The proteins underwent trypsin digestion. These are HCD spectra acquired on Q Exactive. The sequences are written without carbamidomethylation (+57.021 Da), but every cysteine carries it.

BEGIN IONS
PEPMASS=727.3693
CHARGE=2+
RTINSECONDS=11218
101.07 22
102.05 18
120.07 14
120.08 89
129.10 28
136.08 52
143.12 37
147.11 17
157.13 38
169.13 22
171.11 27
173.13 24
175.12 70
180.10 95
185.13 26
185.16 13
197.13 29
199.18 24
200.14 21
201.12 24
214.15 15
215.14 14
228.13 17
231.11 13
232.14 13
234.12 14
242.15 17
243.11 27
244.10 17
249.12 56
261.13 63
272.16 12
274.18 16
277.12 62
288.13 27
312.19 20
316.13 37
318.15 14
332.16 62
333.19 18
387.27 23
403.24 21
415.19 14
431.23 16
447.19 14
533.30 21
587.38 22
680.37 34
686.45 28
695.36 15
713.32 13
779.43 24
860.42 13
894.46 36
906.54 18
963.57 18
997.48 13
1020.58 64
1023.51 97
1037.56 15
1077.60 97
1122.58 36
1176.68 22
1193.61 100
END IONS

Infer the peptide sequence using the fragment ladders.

The 2+ precursor ion, m/z 727.3693, has neutral mass 1452.724 Da.

With water plus a proton (19.018) as the starting point, the y ladder from the C-terminus reads:
y1 175.12: +156.10 = R
y2 232.14: +57.02 = G
y 533.30: +301.16 = a stretch of undetermined residues
y 680.37: +147.07 = F
y 779.43: +99.06 = V
y 894.46: +115.03 = D
y 1023.51: +129.05 = E
y 1122.58: +99.07 = V
y 1193.61: +71.03 = A
Final y -> MH+: 260.12 = a gap that may be L/I + M(+15.99), or P + Y (this step gives no order)

b ladder (N-terminus first), start = proton (1.007):
b2 261.13: +260.12 = a gap that may be L/I + M(+15.99), or P + Y (this step gives no order)
b3 332.16: +71.03 = A
b4 431.23: +99.07 = V

Together the steps give [260.12]AVEDVF[301.16]GR, with each open stretch written as its mass.

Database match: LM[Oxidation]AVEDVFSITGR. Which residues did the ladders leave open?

Gap 260.12 -> LM[Oxidation] (260.119)
Gap 301.16 -> SIT (301.164)
Peptide mass: 1452.728 Da (calculated).

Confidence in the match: near certain, 99%
Ions assigned:
102.05 → imm. E
120.08 → imm. F
175.12 → y1
197.13 → b2-64
232.14 → y2
261.13 → b2
272.16 → int ITG
318.15 → int M[Oxidation]AV
332.16 → b3
403.24 → a4
431.23 → b4
533.30 → y5
680.37 → y6
779.43 → y7
894.46 → y8
1023.51 → y9
1122.58 → y10
1193.61 → y11